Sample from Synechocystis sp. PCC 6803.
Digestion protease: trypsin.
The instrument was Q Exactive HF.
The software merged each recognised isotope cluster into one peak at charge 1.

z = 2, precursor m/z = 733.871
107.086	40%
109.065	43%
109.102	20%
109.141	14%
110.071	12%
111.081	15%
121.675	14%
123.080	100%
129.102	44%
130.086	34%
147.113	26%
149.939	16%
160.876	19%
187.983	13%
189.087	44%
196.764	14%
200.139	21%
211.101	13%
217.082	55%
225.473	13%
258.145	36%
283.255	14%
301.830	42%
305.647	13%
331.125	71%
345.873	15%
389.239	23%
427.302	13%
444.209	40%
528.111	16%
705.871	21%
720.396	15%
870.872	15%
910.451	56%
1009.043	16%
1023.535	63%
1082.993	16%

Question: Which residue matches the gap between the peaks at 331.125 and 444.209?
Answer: The distance between the peaks is 113.084, which fits the residue mass of leucine or isoleucine (L/I), 113.084.

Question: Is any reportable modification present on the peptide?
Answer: No, there is none to report.

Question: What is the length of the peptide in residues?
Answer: Residues: 12.

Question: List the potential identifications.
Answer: SENILYKDDLEK
Certainty: 0.99

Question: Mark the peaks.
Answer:
147.113 y1
389.239 y3
910.451 y7
1023.535 y8
217.082 b2
331.125 b3
444.209 b4
129.102 y1-18
130.086 y1-17
258.145 y2-18
189.087 a2

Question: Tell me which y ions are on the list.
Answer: y1, y3, y7 and y8.

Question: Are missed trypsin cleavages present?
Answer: 1 altogether: after K7.